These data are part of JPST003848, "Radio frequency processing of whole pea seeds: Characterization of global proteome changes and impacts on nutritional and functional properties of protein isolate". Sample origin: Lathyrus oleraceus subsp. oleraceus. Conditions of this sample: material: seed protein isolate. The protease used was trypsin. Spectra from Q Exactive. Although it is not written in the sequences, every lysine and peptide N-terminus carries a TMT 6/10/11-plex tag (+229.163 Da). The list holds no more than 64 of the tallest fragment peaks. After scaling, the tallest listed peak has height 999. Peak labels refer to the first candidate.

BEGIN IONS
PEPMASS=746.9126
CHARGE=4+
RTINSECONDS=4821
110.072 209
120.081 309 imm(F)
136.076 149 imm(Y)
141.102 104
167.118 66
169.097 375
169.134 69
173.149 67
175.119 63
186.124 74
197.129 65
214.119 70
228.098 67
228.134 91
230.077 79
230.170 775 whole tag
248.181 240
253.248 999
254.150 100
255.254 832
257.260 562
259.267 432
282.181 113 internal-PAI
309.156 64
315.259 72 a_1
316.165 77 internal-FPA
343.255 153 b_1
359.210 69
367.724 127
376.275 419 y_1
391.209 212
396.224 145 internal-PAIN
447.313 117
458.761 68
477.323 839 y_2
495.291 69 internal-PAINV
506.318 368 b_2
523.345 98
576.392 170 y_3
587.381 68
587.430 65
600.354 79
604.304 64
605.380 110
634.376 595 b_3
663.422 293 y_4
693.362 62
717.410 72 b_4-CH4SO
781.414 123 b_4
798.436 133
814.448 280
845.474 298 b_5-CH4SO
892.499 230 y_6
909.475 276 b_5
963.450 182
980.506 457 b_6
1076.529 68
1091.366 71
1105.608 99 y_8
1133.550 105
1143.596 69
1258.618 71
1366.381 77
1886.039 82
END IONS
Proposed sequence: LYQM[+15.9949]QASGTLLFPAINVNDSVTK
Est. probability: 99%
Mods: oxidation on M4 | Elemental formula: C128[13C]8H220N30[15N]2O40S | Monoisotopic mass: 2983.6094 Da | Intensity explained: 47% | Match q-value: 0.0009 | Neutral mass: 2983.621 Da